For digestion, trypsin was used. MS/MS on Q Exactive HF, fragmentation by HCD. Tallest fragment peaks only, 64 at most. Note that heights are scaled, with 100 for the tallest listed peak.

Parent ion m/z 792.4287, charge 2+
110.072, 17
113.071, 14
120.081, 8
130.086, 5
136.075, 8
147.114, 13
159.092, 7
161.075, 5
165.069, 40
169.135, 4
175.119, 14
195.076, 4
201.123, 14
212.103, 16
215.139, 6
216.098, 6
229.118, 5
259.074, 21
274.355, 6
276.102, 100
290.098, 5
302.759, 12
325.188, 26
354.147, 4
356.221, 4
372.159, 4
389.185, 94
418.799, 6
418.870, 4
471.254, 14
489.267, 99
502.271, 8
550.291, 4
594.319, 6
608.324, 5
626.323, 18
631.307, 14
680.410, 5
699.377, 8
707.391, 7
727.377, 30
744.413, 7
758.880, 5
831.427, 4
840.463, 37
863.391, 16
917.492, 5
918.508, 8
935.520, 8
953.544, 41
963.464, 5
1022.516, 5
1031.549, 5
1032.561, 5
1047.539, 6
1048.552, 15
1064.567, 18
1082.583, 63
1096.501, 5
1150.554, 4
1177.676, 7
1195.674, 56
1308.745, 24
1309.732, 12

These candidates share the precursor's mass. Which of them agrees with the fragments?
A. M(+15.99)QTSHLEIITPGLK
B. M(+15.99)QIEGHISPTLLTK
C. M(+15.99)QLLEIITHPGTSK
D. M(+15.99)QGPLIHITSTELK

The answer is M(+15.99)QLLEIITHPGTSK, option C. Ion matches (b and y): 3 for A, 5 for B, 13 for C and 3 for D.

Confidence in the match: firm, 99%
Interpreted peaks: y1 at 147.114; y5 at 489.267; y6 at 626.323; y7 at 727.377; y8 at 840.463; y9 at 953.544; y10 at 1082.583; y11 at 1195.674; y12 at 1308.745; b2 at 276.102; b3 at 389.185; b4 at 502.271; b5 at 631.307; y1-NH3 at 130.086; y5-H2O at 471.254; y6-H2O at 608.324; y9-H2O at 935.520; y10-H2O at 1064.567; y11-H2O at 1177.676; b2-CH4SO at 212.103; b2-NH3 at 259.074; b3-CH4SO at 325.188; b3-NH3 at 372.159; internal IT at 215.139; internal LLE at 356.221; immonium H at 110.072